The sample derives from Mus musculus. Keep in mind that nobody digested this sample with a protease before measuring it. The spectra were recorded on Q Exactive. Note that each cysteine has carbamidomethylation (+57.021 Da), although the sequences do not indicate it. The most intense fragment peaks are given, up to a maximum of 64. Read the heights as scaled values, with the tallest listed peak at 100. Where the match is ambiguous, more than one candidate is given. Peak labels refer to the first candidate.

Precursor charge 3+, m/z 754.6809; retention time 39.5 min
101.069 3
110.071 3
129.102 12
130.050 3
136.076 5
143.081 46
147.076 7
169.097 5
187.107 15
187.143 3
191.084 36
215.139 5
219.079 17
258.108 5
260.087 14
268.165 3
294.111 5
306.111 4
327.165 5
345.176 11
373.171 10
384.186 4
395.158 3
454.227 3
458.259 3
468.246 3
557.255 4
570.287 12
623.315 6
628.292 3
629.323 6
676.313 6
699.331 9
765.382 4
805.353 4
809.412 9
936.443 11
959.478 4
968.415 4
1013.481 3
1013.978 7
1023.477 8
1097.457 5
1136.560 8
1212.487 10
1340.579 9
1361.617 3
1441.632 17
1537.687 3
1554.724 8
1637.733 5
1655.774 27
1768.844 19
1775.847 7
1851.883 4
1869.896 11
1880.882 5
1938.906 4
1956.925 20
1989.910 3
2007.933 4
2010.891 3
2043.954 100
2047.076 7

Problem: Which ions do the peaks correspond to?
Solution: imm(H) at 110.071, imm(Y) at 136.076, int TL-CO at 187.143, a2 at 191.084, int TL at 215.139, b2 at 219.079, b3 at 306.111, int TKD-H2O at 327.165, int TKD at 345.176, int LTKD at 458.259, y5 at 676.313, y6 at 805.353, y7 at 968.415, y17-H2O(2+) at 1013.481, y17-NH3(2+) at 1013.978, y8 at 1097.457, y9 at 1212.487, y10 at 1340.579, y11 at 1441.632, y12-NH3 at 1537.687, y12 at 1554.724, y13-H2O at 1637.733, y13 at 1655.774, y14 at 1768.844, y15-H2O at 1851.883, y15 at 1869.896, y16-H2O at 1938.906, y16 at 1956.925, y17 at 2043.954

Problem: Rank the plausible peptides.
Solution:
- SMSSTLTLTKDEYERHNSY (prob. 0.99)
Likely also present: SDGLLSGNEKITM(+15.99)Q [z=2] - y1 at 147.076, b3 at 260.087, y2 at 294.111, b4 at 373.171, y3 at 395.158, y6 at 765.382, y8 at 936.443, y9 at 1023.477, y10 at 1136.560